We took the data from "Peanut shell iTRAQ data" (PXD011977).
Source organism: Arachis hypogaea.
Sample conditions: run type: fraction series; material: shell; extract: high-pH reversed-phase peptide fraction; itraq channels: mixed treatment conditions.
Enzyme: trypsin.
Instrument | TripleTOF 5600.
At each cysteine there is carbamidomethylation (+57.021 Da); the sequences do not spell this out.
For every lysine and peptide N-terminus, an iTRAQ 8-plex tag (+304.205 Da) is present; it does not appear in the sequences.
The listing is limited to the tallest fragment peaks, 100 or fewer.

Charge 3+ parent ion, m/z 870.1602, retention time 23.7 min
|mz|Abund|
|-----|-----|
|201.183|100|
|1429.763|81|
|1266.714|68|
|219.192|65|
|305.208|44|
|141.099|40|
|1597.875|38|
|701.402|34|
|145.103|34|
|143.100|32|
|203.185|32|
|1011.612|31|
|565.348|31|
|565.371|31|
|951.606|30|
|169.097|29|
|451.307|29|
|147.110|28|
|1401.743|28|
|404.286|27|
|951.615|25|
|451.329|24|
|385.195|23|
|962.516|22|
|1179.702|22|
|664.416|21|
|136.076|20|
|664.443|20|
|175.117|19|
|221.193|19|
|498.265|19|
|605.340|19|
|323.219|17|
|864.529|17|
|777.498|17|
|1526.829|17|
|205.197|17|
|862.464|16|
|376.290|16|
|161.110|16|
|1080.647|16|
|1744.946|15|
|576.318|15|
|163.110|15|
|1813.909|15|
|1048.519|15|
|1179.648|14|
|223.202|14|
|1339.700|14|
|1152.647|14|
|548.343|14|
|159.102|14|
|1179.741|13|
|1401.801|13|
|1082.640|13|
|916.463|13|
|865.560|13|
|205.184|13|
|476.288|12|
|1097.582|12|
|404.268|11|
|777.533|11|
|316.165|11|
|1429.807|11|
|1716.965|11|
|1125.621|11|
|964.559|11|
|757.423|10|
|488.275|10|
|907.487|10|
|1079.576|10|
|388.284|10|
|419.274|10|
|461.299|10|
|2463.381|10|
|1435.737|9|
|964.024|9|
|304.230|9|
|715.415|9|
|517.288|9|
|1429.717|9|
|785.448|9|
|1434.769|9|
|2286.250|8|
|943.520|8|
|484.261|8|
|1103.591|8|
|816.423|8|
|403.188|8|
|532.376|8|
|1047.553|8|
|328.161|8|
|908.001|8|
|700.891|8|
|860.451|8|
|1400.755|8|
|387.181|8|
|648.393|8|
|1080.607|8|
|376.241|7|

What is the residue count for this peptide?
Its length is 15 residues.

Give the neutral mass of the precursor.
2607.459 Da = 3 × (m/z − 1.00728).

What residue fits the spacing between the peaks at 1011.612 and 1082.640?
Peak-to-peak difference 71.028; matches alanine (A), residue mass 71.037.

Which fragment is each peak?
136.08 = Imm-Y | 316.17 = internal-PAF | 376.29 = a1 | 404.29 = b1 | 548.34 = y2-17 | 565.37 = y2 | 605.34 = b5^2+ | 864.53 = y5 | 907.49 = b11-18^2+ | 951.61 = b3 | 964.02 = b12-18^2+ | 1011.61 = y6 | 1079.58 = b14^2+ | 1080.65 = b4 | 1082.64 = y7 | 1179.70 = y8 | 1266.71 = b6 | 1429.76 = b7 | 1526.83 = b8 | 1597.88 = b9 | 1744.95 = b10

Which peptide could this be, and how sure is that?
* VKDEEGYPAFSLVNK: 99%

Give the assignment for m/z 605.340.
The peak at m/z 605.340 is b5^2+: the first 5 residues (VKDEE), charge 2+.

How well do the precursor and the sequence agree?
The deviation from the calculated m/z of 870.1632 is -3.4 ppm.